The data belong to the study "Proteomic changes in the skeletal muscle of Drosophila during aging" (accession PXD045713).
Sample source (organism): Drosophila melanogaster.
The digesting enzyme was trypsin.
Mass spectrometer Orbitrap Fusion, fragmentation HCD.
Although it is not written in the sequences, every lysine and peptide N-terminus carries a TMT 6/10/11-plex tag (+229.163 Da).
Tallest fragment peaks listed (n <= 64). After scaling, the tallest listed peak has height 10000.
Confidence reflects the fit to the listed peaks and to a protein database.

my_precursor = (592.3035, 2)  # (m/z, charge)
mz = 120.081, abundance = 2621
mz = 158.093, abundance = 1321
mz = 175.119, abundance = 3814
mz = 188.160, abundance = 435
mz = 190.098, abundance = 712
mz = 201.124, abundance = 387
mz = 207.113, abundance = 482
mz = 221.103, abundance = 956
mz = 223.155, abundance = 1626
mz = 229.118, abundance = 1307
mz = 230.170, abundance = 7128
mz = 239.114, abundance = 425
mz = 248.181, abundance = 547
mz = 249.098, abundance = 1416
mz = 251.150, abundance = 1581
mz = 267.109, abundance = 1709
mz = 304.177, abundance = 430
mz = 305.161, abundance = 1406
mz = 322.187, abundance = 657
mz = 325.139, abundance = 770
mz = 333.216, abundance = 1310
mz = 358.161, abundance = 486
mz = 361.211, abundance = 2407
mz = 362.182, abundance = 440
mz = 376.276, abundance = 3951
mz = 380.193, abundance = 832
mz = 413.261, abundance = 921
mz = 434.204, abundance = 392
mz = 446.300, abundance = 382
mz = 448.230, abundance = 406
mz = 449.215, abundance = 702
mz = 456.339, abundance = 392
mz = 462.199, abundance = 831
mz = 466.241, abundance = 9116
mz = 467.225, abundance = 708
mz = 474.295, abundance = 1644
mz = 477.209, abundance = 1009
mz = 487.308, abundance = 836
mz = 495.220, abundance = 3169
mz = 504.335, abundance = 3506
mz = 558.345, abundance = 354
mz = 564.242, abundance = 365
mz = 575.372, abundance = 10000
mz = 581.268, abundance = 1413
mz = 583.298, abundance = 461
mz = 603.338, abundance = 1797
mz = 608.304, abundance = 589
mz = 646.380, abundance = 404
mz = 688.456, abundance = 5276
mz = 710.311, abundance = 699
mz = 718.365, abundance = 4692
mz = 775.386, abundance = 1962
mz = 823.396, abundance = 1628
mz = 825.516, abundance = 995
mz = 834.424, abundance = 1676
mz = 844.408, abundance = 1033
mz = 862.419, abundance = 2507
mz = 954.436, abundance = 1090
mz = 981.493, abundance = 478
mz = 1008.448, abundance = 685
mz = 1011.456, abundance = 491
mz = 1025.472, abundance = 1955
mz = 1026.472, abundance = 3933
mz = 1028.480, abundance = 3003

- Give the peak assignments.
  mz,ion
175.119,y1 +R
322.187,y2 +F
466.241,y4 +GS
581.268,y5 +D
710.311,y6 +E
823.396,y7 +L
361.211,b1 +M
474.295,b2 +L
603.338,b3 +E
718.365,b4 +D
775.386,b5 +G
862.419,b6 +S
158.093,y1-NH3
304.177,y2-H2O
305.161,y2-NH3
448.230,y4-H2O
449.215,y4-NH3
564.242,y5-NH3
844.408,b6-H2O
333.216,a1
446.300,a2
834.424,a6
583.298,precursor-H2O^2
358.161,int LED
120.081,F immonium
230.170,tag ion

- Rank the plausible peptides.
  MLEDGSFR
Chance of being right: 0.99

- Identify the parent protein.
  Derlin (Der-2, Q9VEU2), residues 82 to 89.

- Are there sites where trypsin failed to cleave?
  There are none.